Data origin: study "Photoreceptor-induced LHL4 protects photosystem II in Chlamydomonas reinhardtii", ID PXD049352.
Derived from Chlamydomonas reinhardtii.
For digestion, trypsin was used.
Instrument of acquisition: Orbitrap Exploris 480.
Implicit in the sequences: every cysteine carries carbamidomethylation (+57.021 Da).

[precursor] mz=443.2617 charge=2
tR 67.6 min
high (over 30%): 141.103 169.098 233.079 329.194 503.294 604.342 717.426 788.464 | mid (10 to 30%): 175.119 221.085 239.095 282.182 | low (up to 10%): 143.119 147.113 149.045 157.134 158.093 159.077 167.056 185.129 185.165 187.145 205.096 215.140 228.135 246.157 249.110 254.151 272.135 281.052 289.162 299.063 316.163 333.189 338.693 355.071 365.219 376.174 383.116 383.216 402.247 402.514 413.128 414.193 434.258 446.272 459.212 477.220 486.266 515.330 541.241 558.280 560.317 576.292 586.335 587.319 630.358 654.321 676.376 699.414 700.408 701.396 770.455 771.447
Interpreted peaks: 175.119: y1 +R, 246.157: y2 +A, 333.189: y3 +S, 446.272: y4 +L, 503.294: y5 +G, 604.342: y6 +T, 717.426: y7 +L, 788.464: y8 +A, 169.098: b2 +PA, 282.182: b3 +L, 158.093: y1-NH3, 316.163: y3-NH3, 486.266: y5-NH3, 586.335: y6-H2O, 587.319: y6-NH3, 699.414: y7-H2O, 770.455: y8-H2O, 365.219: b4-H2O, 141.103: a2, 434.258: prec-H2O 2+, 157.134: int AL-CO, 159.077: int TG, 185.129: int AL, 187.145: int LT-CO, 215.140: int LT
Proposed peptide: PALTGLSAR
Chance of being right: 99%
Modified residues: none | Elemental formula: C38H68N12O12 | Precursor mass error: +1.0 ppm | Matched intensity: 69% | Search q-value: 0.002 | Protein's organism: Chlamydomonas reinhardtii